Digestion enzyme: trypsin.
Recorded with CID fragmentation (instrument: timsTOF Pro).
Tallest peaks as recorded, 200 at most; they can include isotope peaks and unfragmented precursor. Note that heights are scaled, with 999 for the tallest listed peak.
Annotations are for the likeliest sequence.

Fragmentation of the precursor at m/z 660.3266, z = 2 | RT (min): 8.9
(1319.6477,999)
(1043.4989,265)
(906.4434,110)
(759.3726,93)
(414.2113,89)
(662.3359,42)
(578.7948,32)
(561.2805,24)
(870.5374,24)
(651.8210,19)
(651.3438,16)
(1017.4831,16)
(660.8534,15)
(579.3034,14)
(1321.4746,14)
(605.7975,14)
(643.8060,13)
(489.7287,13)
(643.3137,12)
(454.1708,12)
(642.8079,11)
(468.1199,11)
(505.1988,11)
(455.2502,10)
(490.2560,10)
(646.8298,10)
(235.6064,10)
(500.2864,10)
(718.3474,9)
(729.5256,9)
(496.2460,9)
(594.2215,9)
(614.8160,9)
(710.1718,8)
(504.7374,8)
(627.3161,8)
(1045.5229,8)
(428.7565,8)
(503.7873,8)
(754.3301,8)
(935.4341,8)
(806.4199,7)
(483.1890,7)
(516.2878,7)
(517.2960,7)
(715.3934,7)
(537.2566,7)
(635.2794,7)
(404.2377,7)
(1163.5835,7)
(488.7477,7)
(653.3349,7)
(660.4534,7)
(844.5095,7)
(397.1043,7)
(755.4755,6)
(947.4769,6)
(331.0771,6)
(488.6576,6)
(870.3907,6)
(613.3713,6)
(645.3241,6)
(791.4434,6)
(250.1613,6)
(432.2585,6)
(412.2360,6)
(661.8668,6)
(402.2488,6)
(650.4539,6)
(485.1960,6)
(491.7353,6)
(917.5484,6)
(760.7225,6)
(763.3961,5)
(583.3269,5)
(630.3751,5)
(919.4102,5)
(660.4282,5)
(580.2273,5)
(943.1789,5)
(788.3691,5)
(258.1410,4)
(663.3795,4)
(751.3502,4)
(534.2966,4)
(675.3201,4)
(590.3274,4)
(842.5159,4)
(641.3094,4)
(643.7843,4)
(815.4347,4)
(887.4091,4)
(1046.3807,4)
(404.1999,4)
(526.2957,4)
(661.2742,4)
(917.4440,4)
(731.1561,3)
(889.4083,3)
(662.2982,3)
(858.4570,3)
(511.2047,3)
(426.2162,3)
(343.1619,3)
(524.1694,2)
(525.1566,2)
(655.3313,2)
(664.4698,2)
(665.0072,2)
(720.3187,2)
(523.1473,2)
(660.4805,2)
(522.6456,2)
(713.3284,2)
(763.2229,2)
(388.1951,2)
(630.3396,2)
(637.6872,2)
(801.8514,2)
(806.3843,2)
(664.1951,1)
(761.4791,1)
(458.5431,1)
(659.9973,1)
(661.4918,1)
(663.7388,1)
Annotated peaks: 402.2488 y3, 516.2878 y4, 645.3241 y5, 759.3726 y6, 906.4434 y7, 1043.4989 y8, 578.7948 y9++, 414.2113 b3, 561.2805 b4, 675.3201 b5, 1017.4831 b8, 627.3161 y5-H2O, 889.4083 y7-NH3, 1319.6477 prec, 343.1619 int(ENV), 505.1988 int(FNEN)
Peptide: YLHFNENVQR
Est. probability: 0.99
Formula: C59H86N18O17; Calculated monoisotopic mass: 1318.6418 Da; Precursor error: -2.4 ppm; Matched intensity: 70%; Cleavages seen: 8 of 9; Measured neutral mass: 1318.639 Da; Peptide ends: one end was not made by the enzyme; Stretches of unproven order: Q9-R10